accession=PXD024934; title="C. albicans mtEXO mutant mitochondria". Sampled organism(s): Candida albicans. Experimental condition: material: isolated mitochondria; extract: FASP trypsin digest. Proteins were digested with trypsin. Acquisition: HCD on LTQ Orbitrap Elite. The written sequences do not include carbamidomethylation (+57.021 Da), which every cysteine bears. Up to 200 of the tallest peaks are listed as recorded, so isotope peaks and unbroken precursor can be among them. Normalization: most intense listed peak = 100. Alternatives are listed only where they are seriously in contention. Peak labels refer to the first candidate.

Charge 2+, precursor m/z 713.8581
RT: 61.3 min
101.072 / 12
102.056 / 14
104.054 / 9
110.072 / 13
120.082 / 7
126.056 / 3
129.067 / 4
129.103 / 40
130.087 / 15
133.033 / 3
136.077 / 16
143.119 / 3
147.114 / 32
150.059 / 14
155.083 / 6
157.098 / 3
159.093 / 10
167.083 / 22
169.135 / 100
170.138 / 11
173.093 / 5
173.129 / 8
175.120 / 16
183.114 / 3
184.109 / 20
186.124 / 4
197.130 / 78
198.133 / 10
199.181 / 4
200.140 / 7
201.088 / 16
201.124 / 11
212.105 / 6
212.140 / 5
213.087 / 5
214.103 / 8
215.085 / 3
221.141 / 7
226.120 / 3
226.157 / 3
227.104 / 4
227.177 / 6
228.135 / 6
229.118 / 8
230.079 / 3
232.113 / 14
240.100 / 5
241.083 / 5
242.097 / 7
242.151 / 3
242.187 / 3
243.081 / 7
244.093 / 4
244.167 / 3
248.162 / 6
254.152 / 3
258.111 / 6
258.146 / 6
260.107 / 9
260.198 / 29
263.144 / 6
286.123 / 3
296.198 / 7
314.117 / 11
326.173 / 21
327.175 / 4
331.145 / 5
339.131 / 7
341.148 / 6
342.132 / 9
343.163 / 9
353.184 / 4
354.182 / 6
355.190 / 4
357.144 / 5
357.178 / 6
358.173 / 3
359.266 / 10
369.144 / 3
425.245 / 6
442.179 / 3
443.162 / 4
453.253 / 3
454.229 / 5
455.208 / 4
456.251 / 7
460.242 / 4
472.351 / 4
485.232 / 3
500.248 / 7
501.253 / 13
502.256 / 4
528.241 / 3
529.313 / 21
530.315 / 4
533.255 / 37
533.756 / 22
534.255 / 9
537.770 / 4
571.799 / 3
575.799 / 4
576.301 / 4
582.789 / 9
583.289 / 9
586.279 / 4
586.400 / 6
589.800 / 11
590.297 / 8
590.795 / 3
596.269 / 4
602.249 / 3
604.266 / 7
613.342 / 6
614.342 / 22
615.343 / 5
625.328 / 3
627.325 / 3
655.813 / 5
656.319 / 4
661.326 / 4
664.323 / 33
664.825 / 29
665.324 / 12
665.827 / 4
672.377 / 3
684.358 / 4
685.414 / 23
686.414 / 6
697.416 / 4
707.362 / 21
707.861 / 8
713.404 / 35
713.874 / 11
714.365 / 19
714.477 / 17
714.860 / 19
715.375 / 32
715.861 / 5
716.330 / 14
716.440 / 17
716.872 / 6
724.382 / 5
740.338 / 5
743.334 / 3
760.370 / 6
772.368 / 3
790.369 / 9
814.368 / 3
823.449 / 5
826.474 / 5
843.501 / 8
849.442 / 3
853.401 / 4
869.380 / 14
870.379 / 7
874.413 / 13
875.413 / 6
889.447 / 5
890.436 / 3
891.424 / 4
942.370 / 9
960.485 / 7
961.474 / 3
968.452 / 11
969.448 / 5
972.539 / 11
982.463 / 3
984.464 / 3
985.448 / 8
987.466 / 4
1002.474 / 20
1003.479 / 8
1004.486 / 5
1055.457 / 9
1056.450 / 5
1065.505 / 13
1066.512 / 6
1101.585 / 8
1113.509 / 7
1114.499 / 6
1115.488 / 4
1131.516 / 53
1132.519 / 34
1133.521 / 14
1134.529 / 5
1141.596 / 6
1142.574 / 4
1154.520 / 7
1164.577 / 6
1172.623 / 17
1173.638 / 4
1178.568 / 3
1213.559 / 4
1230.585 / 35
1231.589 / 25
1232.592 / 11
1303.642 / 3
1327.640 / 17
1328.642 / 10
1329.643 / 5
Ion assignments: y1 at 150.059, y2 at 263.144, y5 at 604.266, y6 at 760.370, y7 at 874.413, y8 at 1002.474, y9 at 1131.516, y10 at 1230.585, y11 at 1327.640, y11++ at 664.323, b2 at 197.130, b3 at 296.198, b4 at 425.245, b7 at 823.449, b10 at 1164.577, b10++ at 582.789, y8-H2O at 984.464, y8-NH3 at 985.448, y9-H2O at 1113.509, y9-NH3 at 1114.499, y10-NH3 at 1213.559, y11-NH3++ at 655.813, a2 at 169.135, internal-PVE at 326.173, internal-PED at 342.132, internal-VEQ at 357.178, internal-PVEQ at 454.229, internal-PVEQNR at 724.382, Imm-Q at 101.072, Imm-E at 102.056, Imm-M at 104.054, a2 isotope at 170.138, b2 isotope at 198.133, internal-PVE isotope at 327.175, b10++ isotope at 583.289, y11-NH3++ isotope at 656.319, y11++ isotope at 664.825, y11++ 2nd isotope at 665.324, y11++ 3rd isotope at 665.827, y7 isotope at 875.413, y8 isotope at 1003.479, y8 2nd isotope at 1004.486, y9 isotope at 1132.519, y9 2nd isotope at 1133.521, y9 3rd isotope at 1134.529, y10 isotope at 1231.589, y10 2nd isotope at 1232.592, y11 isotope at 1328.642, y11 2nd isotope at 1329.643
ID: VPVEQNRPEDLM (high)
Calculated monoisotopic mass: 1425.6922 Da
Precursor mass error: +6.6 ppm
Matched intensity: 37%
Cleavages seen: 9 of 11
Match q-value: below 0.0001
Taxon: Candida albicans